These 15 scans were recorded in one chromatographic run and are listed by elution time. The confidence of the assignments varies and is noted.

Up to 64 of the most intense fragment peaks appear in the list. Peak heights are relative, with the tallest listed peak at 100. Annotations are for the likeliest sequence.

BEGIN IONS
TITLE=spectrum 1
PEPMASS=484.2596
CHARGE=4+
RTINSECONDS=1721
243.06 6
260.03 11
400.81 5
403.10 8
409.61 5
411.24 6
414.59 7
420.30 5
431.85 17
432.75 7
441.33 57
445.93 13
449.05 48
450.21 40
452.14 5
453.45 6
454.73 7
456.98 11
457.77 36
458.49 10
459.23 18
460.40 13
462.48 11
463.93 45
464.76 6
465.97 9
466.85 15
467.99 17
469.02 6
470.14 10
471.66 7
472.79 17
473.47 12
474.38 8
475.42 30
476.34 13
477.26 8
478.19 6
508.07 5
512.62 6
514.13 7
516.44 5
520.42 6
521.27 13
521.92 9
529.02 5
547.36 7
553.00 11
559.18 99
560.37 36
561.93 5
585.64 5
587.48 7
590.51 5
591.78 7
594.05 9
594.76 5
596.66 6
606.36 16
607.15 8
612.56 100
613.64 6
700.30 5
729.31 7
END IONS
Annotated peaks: y6 = 700.30, y8^2 = 449.05, y10^2 = 591.78, y14^3 = 559.18, y15^3 = 612.56, b2 = 260.03, b11^3 = 441.33
Putative peptide: VC[Carbamidomethyl]LLHEK[Carbamidomethyl]TPVSEHVTK
Estimated confidence: 15%
Alternatives: VC[Carbamidomethyl]LLH[Carbamidomethyl]EKTPVSEHVTK - 10%; VC[Carbamidomethyl]LLHEKTPVSEH[Carbamidomethyl]VTK - 10%; VC[Carbamidomethyl]LLHE[Carbamidomethyl]KTPVSEHVTK - 5%; something unlisted - 60%
Observed mass: 1933.009 Da

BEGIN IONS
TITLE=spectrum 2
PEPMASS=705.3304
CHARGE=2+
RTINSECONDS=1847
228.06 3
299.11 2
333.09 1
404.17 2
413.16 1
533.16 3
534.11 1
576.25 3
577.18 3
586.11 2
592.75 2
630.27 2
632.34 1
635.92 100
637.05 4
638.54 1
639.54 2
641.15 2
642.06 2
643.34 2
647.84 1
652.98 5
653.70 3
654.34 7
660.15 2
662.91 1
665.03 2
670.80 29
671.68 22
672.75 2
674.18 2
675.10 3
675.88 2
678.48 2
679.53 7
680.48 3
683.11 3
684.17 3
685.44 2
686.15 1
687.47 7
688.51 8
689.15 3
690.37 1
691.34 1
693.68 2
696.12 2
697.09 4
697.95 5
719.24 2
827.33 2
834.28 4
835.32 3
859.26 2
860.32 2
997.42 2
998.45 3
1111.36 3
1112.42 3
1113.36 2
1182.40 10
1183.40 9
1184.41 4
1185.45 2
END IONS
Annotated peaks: y3 = 333.09, y4 = 404.17, y5 = 533.16, y7 = 719.24, y8 = 834.28, y10 = 1111.36, y11 = 1182.40, b2 = 228.06, b5 = 576.25, y5 13C = 534.11, y8 13C = 835.32, y10 13C = 1112.42, y11 13C = 1183.40
Putative peptide: [Carbamidomethyl]-AVANYDSVEAGEK
Estimated confidence: 40%
Alternatives: something unlisted - 60%
Observed mass: 1408.646 Da

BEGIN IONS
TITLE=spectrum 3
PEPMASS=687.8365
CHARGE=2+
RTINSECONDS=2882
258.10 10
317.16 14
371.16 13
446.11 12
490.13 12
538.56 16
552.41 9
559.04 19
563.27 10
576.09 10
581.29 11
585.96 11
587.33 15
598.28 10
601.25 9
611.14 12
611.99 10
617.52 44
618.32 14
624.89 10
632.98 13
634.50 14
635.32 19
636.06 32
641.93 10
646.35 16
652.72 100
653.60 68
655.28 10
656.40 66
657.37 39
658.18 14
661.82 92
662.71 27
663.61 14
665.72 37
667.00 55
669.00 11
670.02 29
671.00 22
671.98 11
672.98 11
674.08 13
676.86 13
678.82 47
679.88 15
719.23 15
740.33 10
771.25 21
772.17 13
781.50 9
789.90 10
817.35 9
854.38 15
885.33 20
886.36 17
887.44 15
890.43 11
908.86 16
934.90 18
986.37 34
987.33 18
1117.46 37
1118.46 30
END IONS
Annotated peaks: y3 = 317.16, y4 = 446.11, y6 = 656.40, y7 = 771.25, y8 = 885.33, y9 = 986.37, y10 = 1117.46, b2 = 258.10, b4 = 490.13, b6 = 719.23, b3-H2O = 371.16, a5 = 576.09, precursor-H2O^2 = 678.82, y7 13C = 772.17, y9 13C = 987.33, y10 13C = 1118.46
Putative peptide: [Carbamidomethyl]-LSMTNDPLEAAR
Estimated confidence: 65%
Alternatives: something unlisted - 35%
Observed mass: 1373.658 Da

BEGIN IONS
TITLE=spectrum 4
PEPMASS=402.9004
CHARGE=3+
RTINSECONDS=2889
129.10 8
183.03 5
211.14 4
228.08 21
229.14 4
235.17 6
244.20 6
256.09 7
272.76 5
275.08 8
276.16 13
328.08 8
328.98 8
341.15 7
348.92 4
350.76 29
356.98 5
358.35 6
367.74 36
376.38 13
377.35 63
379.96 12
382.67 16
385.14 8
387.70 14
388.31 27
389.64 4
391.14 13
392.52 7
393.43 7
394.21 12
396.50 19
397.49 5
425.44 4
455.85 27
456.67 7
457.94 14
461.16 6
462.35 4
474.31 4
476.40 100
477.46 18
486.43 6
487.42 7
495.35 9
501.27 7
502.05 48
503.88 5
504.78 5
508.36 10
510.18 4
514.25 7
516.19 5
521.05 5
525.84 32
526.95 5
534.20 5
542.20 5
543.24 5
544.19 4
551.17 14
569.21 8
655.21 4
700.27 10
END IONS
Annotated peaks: y2 = 275.08, y4 = 487.42, y5^2 = 272.76, y8^2 = 476.40, y9^2 = 525.84, b2 = 256.09, b4 = 516.19, b3-H2O = 385.14, b8-H2O^2 = 457.94, a2 = 228.08, a1 or y1-H2O = 129.10
Putative peptide: [Carbamidomethyl]-VVFIFGPDKK
Estimated confidence: 45%
Alternatives: something unlisted - 55%
Observed mass: 1205.679 Da

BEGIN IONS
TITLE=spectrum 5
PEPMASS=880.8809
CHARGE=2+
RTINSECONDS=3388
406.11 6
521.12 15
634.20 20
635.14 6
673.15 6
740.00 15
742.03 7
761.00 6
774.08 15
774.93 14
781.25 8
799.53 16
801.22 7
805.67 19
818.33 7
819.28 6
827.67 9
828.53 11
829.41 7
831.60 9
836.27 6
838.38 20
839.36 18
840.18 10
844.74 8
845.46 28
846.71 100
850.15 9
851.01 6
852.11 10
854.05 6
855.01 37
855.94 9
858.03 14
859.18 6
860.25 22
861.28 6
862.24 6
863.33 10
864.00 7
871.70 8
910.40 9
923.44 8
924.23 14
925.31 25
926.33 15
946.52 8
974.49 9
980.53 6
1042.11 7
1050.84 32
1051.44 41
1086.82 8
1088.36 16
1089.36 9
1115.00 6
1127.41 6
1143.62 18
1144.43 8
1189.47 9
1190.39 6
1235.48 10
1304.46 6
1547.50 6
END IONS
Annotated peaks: y3 = 406.11, y4 = 521.12, y5 = 634.20, y6 = 781.25, y7 = 838.38, y8 = 925.31, y9 = 1088.36, y10 = 1189.47, y11 = 1304.46, y13 = 1547.50, b6 = 673.15, b7 = 836.27, b8 = 923.44, b10 = 1127.41, b7-H2O = 818.33, y5 13C = 635.14, y8 13C = 926.33, y9 13C = 1089.36, y10 13C = 1190.39
Putative peptide: [Carbamidomethyl]-GVNEDTYSGFLDC[Carbamidomethyl]AR
Estimated confidence: 65%
Alternatives: something unlisted - 35%
Observed mass: 1759.747 Da

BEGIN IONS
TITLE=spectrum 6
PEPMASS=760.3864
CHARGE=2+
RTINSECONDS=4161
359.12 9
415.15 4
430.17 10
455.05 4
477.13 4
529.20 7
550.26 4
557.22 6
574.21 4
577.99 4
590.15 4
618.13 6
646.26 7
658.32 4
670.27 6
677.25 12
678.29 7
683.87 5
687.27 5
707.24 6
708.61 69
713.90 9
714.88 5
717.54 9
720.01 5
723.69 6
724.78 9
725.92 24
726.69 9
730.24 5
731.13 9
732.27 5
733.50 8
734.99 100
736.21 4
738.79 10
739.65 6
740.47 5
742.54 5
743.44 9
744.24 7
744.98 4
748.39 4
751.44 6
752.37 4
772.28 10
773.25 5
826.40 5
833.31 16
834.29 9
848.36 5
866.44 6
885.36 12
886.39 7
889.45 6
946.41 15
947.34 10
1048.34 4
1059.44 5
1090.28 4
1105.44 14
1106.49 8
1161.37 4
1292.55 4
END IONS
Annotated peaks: y3 = 359.12, y4 = 430.17, y5 = 529.20, y7 = 772.28, y8 = 885.36, y10 = 1105.44, y11^2 = 646.26, b3 = 415.15, b9 = 1090.28, b10 = 1161.37, b4-NH3 = 455.05, b5-NH3 = 618.13, b6-H2O = 730.24, b6-NH3 = 731.13, b6-NH3 13C = 732.27, y7 13C = 773.25, y8 13C = 886.39, y10 13C = 1106.49
Putative peptide: [Carbamidomethyl]-GNWGYLDQVAALR
Estimated confidence: 30%
Alternatives: something unlisted - 70%
Observed mass: 1518.758 Da

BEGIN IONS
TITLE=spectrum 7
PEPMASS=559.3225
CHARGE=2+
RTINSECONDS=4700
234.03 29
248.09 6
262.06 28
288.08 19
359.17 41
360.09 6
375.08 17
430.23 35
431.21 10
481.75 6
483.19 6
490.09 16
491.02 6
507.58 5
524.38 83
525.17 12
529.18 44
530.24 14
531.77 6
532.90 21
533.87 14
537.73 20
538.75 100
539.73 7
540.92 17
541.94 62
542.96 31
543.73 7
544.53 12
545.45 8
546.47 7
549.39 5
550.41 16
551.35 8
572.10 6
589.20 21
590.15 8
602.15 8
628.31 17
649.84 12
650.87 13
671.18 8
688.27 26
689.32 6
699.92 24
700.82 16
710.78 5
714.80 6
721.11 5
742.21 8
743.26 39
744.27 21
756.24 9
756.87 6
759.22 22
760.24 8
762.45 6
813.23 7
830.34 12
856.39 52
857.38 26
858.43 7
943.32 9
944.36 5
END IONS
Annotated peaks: y2 = 288.08, y3 = 359.17, y4 = 430.23, y5 = 529.18, y6 = 628.31, y7 = 743.26, y8 = 856.39, b2 = 262.06, b3 = 375.08, b4 = 490.09, b5 = 589.20, b6 = 688.27, b7 = 759.22, b8 = 830.34, b9 = 943.32, a2 = 234.03, precursor-H2O^2 = 550.41, y3 13C = 360.09, y4 13C = 431.21, b4 13C = 491.02, y5 13C = 530.24, b5 13C = 590.15, b6 13C = 689.32, y7 13C = 744.27, b7 13C = 760.24, y8 13C = 857.38, b9 13C = 944.36
Putative peptide: [Carbamidomethyl]-GFLDVVAALR
Estimated confidence: 60%
Alternatives: something unlisted - 40%
Observed mass: 1116.630 Da

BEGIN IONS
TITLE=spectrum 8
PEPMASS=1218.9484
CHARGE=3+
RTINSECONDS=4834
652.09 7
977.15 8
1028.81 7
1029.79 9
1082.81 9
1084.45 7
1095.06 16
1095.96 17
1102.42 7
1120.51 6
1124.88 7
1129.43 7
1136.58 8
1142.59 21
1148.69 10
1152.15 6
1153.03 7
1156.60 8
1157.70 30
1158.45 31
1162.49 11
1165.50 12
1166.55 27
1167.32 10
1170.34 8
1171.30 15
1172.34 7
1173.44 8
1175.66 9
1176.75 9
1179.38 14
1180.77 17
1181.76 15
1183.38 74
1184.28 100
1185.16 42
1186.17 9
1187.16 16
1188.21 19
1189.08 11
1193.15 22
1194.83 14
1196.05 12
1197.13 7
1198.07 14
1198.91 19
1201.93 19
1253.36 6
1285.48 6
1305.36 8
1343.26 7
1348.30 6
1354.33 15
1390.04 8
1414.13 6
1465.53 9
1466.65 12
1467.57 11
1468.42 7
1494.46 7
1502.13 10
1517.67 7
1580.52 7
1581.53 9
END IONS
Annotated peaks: y7 = 652.09, y12 = 1183.38, y15 = 1465.53, y20^2 = 977.15, y24^2 = 1175.66, b20^2 = 1095.06, b25^2 = 1343.26, b28^2 = 1502.13, y12-H2O = 1165.50, y12-NH3 or y24-H2O^2 = 1166.55
Putative peptide: FTYPSRPDIQVLNGLSVSVDPGQTLAFVGSSGC[Carbamidomethyl]GK as its M+1 isotope
Estimated confidence: 85%
Alternatives: something unlisted - 15%
Chemical formula: C161H253N43O52S | Observed mass: 3653.823 Da (M+1 peak)

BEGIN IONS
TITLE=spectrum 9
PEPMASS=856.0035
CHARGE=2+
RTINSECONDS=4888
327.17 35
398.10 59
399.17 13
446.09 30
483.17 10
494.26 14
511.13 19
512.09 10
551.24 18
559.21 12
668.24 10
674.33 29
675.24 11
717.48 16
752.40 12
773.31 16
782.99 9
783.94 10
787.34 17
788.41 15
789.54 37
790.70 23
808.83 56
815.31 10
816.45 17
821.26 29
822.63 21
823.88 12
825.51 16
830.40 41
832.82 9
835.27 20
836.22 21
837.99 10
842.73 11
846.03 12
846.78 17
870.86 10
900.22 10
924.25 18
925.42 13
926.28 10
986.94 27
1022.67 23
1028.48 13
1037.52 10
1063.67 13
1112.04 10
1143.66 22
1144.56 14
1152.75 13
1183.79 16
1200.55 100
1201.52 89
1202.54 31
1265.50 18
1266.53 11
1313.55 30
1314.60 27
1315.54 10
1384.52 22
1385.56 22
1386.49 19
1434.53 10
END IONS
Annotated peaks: y4 = 446.09, y5 = 559.21, y6 = 674.33, y7 = 787.34, y9 = 1028.48, y10 = 1143.66, y11 = 1200.55, y12 = 1313.55, y13 = 1384.52, b3 = 327.17, b4 = 398.10, b5 = 511.13, b9 = 924.25, b10 = 1037.52, b12 = 1265.50, a5 = 483.17, precursor-H2O^2 = 846.78, b4 13C = 399.17, y6 13C = 675.24, b9 13C = 925.42, y10 13C = 1144.56, y11 13C = 1201.52, b12 13C = 1266.53, y12 13C = 1314.60, y13 13C = 1385.56
Putative peptide: [Carbamidomethyl]-IGVAIGDQILDLSVIK
Estimated confidence: 70%
Alternatives: something unlisted - 30%
Observed mass: 1709.992 Da

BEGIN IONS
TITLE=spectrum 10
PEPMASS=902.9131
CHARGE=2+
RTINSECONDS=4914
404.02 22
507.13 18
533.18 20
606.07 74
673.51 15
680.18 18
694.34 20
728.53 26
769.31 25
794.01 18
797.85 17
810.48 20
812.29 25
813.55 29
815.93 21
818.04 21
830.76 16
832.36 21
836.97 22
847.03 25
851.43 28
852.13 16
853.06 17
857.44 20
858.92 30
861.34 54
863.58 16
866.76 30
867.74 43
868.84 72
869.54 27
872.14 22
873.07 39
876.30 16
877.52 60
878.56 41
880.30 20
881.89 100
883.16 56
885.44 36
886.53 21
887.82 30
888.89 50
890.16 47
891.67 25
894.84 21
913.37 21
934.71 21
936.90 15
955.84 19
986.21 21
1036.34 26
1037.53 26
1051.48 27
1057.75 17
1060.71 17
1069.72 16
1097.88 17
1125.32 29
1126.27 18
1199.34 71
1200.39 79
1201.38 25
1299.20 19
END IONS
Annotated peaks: y3 = 404.02, y4 = 533.18, y5 = 680.18, y8 = 1036.34, y9 = 1199.34, b4 = 507.13, b5 = 606.07, b6 = 769.31, b9 = 1125.32, b7-H2O = 880.30, b9 13C = 1126.27
Putative peptide: [Carbamidomethyl]-YDGNVYENLFEWAK
Estimated confidence: 35%
Alternatives: something unlisted - 65%
Observed mass: 1803.812 Da

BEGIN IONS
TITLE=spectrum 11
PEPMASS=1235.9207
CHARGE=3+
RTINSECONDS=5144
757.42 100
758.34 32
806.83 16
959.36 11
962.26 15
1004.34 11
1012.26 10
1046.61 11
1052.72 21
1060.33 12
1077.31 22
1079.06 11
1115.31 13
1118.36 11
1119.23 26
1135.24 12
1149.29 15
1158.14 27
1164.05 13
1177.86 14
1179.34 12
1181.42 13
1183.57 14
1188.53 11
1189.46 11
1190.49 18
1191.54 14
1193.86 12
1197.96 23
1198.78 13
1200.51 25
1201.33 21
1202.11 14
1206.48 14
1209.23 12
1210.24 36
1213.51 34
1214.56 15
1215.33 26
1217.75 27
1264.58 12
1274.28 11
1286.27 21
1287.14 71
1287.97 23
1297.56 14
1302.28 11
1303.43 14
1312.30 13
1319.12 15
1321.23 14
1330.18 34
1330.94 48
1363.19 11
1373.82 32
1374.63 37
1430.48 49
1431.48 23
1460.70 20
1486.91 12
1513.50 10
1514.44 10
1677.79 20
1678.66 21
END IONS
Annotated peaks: y8 = 962.26, y9 = 1077.31, y10 = 1190.49, y11 = 1303.43, y13^2 = 757.42, y23^2 = 1330.18, y24^2 = 1373.82, y25^2 = 1430.48, y26^2 = 1486.91, b8 = 959.36, b9 = 1046.61, b11-NH3 = 1213.51, y10 13C = 1191.54, b11-NH3 13C = 1214.56
Putative peptide: VNEC[Carbamidomethyl]TEILSSPEC[Carbamidomethyl]QIFNAVPILIDYC[Carbamidomethyl]PGSHNK as its M+1 isotope
Estimated confidence: 85%
Alternatives: something unlisted - 15%
Chemical formula: C160H250N42O53S3 | Observed mass: 3704.740 Da (M+1 peak)

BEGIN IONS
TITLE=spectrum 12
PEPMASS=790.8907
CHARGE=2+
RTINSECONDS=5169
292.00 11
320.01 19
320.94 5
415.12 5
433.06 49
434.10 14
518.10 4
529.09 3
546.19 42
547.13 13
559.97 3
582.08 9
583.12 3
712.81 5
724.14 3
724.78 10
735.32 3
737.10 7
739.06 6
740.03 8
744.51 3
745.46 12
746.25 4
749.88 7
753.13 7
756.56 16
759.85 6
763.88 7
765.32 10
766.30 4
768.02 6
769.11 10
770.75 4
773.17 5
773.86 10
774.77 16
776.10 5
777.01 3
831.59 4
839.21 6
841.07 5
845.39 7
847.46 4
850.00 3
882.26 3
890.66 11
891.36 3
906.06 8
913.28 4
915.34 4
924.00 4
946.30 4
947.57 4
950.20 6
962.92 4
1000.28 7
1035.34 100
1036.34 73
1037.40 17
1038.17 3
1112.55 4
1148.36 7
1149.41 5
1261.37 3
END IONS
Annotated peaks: y4 = 582.08, y6 = 839.21, y8 = 1035.34, y9 = 1148.36, b2 = 320.01, b3 = 433.06, b4 = 546.19, b3-H2O = 415.12, a2 = 292.00, b3 13C = 434.10, b4 13C = 547.13, y4 13C = 583.12, y8 13C = 1036.34, y9 13C = 1149.41
Putative peptide: [Carbamidomethyl]-DFLIPVAWYEDR
Estimated confidence: 30%
Alternatives: something unlisted - 70%
Observed mass: 1579.767 Da

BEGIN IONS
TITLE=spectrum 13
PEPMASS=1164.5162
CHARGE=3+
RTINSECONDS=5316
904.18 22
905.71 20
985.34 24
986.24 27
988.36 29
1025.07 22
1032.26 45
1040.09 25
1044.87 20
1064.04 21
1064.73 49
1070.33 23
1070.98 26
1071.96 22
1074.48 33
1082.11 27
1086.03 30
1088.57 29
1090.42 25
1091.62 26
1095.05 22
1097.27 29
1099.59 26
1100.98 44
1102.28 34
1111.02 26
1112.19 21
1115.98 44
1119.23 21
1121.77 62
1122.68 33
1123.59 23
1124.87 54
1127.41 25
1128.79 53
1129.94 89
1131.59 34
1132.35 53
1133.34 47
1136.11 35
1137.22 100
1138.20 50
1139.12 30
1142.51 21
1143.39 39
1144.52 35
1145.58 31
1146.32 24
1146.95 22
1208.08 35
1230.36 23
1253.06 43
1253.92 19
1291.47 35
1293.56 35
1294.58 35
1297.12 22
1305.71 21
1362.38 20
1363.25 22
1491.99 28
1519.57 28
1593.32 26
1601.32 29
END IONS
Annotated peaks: y8 = 1032.26, y9 = 1131.59, y10 = 1291.47, y11 = 1362.38, y16^2 = 1040.09, y27^3 = 1129.94, b8 = 985.34, b17^2 = 1064.04, b18^2 = 1099.59, b21^2 = 1293.56, b25^2 = 1519.57
Putative peptide: TIHNQEFDPTNLLQC[Carbamidomethyl]WEAC[Carbamidomethyl]VENSSYYNR as its M+3 isotope
Estimated confidence: 85%
Alternatives: something unlisted - 15%
Chemical formula: C150H218N42O51S2 | Observed mass: 3490.527 Da (M+3 peak)

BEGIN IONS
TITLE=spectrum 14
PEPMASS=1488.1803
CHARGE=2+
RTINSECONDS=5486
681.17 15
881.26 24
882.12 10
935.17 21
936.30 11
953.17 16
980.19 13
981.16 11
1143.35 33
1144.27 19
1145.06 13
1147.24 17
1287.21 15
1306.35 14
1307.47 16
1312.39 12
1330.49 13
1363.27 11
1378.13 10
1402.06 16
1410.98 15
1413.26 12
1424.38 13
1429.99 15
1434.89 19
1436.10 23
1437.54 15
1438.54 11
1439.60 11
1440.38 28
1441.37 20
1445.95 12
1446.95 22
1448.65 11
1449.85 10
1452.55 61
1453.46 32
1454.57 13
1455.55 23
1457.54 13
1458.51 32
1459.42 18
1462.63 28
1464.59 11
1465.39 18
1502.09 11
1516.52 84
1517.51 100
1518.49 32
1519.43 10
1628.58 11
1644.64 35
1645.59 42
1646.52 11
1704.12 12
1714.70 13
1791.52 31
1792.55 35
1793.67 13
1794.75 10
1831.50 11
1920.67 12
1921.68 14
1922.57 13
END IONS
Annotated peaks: y6 = 681.17, y8 = 881.26, y9 = 980.19, y10 = 1143.35, y11 = 1306.35, y13 = 1516.52, y14 = 1644.64, y15 = 1791.52, y16 = 1920.67, b8 = 953.17, b11 = 1330.49, b12 = 1458.51, b15 = 1831.50, b8-H2O = 935.17, b11-H2O = 1312.39, b12-H2O = 1440.38, y8 13C = 882.12, y10 13C = 1144.27, b12-H2O 13C = 1441.37, b12 13C = 1459.42, y14 13C = 1645.59, y15 13C = 1792.55, y16 13C = 1921.68
Putative peptide: TAC[Carbamidomethyl]QEYTVTEFQPLYYVAESFNDAK as its M+1 isotope
Estimated confidence: 98%
Alternatives: nothing close
Chemical formula: C134H192N30O45S | Observed mass: 2974.346 Da (M+1 peak)

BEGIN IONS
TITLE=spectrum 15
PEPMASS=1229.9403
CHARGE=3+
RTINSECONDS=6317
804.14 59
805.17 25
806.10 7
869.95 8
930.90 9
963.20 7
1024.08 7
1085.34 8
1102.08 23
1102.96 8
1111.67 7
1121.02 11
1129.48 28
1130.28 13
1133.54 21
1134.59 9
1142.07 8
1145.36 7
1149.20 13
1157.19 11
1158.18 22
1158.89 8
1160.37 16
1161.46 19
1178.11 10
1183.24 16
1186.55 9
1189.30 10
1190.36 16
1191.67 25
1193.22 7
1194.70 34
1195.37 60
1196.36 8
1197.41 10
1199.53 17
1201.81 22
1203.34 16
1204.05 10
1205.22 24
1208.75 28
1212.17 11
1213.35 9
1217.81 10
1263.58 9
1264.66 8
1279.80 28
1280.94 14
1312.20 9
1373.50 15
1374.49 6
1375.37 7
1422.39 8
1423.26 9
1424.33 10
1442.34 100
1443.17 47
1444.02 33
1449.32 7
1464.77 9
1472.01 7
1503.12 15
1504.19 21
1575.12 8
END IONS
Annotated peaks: y6 = 804.14, y9 = 1160.37, y11 = 1422.39, y17^2 = 1024.08, y22^2 = 1279.80, y27^2 = 1503.12, b10 = 1129.48, b12 = 1373.50, b26^2 = 1442.34, y6 13C = 805.17, b12 13C = 1374.49
Putative peptide: WTAC[Carbamidomethyl]YPPGPVPFPGLGNLLQVDFENIPYSFYK as its M+1 isotope
Estimated confidence: 60%
Alternatives: something unlisted - 40%
Observed mass: 3686.799 Da (M+1 peak)

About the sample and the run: The sample: material: liver. The proteins were cleaved with trypsin. Fragmentation used: CID. Fragment m/z values are accurate only to about 0.5.